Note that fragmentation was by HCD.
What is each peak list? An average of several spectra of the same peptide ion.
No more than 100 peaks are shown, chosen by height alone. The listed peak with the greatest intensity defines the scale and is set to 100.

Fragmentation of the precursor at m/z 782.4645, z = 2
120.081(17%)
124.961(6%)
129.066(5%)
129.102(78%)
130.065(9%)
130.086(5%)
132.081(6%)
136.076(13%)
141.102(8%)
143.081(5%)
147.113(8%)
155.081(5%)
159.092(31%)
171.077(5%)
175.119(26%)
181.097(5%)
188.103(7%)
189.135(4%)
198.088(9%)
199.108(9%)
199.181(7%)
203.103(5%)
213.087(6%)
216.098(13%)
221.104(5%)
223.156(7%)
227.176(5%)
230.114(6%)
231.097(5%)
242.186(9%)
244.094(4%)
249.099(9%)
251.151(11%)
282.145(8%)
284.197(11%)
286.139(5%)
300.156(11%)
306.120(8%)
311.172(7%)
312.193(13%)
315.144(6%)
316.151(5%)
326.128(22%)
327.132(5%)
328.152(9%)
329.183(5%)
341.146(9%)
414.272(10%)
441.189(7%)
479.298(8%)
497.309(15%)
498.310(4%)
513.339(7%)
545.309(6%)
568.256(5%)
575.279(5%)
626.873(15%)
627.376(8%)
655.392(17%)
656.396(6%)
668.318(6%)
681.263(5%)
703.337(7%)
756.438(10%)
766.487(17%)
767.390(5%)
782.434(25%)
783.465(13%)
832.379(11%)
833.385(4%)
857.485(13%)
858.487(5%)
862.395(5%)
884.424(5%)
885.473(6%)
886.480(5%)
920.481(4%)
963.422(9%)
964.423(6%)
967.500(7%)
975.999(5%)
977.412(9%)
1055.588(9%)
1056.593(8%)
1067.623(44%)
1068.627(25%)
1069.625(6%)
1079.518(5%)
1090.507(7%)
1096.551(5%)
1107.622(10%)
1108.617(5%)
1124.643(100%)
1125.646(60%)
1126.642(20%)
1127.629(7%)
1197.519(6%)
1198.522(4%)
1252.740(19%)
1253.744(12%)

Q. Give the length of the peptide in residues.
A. It contains 16 residues.

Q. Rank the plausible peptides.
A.
* [+27.9949]-VAIKGPLTTPVGGGIR | secure, 99%

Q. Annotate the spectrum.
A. 175.119: y1, 655.392: y7, 756.438: y8, 857.485: y9, 1067.623: y11, 1124.643: y12, 1252.740: y13, 626.873: y13++, 199.108: b2, 312.193: b3, 497.309: b5, 1107.622: y12-NH3, 181.097: b2-H2O, 479.298: b5-H2O, 284.197: a3, 282.145: internal TTP-H2O, 300.156: internal TTP, 311.172: internal PVGG, 498.310: b5 isotope, 627.376: y13++ isotope, 656.396: y7 isotope, 858.487: y9 isotope, 1068.627: y11 isotope, 1069.625: y11 2nd isotope, 1108.617: y12-NH3 isotope, 1125.646: y12 isotope, 1126.642: y12 2nd isotope, 1127.629: y12 3rd isotope, 1253.744: y13 isotope

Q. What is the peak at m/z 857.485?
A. m/z 857.485 is y9: the last 9 residues (TTPVGGGIR), charge 1+.

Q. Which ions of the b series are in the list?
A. b2, b3 and b5.

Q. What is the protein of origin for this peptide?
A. Isocitrate dehydrogenase [NADP] (icd, P08200), residues 97 to 112.

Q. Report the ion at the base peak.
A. Ion: y12. m/z: 1124.643. Corresponds to the last 12 residues (GPLTTPVGGGIR), charge 1+.